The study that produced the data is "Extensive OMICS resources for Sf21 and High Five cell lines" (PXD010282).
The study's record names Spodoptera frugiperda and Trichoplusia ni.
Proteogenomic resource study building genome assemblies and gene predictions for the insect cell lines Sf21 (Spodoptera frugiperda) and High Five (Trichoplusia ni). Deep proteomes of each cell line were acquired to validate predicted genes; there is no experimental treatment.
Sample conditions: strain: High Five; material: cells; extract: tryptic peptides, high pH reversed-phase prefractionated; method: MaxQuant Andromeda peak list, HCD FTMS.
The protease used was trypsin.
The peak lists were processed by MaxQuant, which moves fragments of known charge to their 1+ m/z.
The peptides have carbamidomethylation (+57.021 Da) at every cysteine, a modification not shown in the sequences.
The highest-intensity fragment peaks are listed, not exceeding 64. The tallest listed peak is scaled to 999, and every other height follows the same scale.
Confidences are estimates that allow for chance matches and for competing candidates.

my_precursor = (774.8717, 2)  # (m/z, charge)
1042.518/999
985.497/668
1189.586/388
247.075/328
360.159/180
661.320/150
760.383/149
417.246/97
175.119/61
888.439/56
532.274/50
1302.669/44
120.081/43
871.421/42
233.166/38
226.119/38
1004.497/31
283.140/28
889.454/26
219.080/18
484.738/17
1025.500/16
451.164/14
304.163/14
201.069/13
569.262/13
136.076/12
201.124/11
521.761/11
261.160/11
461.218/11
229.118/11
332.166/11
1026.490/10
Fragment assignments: 175.119 -> y1 +R | 304.163 -> y2 +E | 417.246 -> y3 +I | 532.274 -> y4 +D | 661.320 -> y5 +E | 760.383 -> y6 +V | 985.497 -> y8 +PQ | 1042.518 -> y9 +G | 521.761 -> y9++ | 1189.586 -> y10 +F | 1302.669 -> y11 +L | 247.075 -> b2 +MD | 360.159 -> b3 +L | 871.421 -> y7-NH3 | 484.738 -> y8-NH3++ | 1025.500 -> y9-NH3 | 219.080 -> a2 | 332.166 -> a3 | 201.124 -> int. DL-CO | 226.119 -> int. PQ | 229.118 -> int. DL | 233.166 -> int. LF-CO | 261.160 -> int. LF | 283.140 -> int. GPQ | 120.081 -> immonium F
Proposed sequence: MDLFGPQVEDIER - 99%
Calculated mass: 1547.7290 Da
Precursor error: -0.1 ppm
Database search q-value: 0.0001
Source protein: Structural maintenance of chromosomes protein (LOC113502179, A0A7E5WFC3)
Position in protein: 758-770
Observed mass: 1547.729 Da